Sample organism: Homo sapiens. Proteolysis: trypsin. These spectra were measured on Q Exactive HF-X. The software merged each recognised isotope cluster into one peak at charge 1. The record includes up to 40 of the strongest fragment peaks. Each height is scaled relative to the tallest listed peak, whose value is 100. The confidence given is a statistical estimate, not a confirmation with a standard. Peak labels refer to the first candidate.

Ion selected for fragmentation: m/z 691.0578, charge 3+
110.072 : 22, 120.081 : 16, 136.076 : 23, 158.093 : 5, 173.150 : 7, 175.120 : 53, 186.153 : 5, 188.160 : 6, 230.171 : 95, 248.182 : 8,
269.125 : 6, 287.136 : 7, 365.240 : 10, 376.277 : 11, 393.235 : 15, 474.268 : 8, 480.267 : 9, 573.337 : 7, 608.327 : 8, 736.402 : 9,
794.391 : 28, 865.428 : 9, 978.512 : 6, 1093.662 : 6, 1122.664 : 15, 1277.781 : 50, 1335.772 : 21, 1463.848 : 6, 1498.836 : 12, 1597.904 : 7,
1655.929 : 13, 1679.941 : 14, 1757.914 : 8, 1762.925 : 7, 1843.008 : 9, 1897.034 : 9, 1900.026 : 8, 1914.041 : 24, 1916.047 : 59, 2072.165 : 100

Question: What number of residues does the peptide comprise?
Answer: Residues: 14.

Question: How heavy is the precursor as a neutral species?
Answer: The calculation (m/z − 1.00728) × 3 returns 2070.152 Da.

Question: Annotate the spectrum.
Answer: 175.12: y1 +R; 474.27: y4 +GIE; 573.34: y5 +V; 736.40: y6 +Y; 1093.66: y7 +K(tmt); 1277.78: y9 +AL; 1463.85: y11 +AD; 393.24: b1 +(tmt)-Y; 480.27: b2 +S; 608.33: b3 +Q; 794.39: b5 +AD; 865.43: b6 +A; 978.51: b7 +L; 1335.77: b8 +K(tmt); 1498.84: b9 +Y; 1597.90: b10 +V; 158.09: y1-17; 287.14: y2-17; 365.24: a1; 136.08: Y immonium; 230.17: whole tag

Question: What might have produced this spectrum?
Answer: (tmt)-YSQADALK(tmt)YVGIER (99%)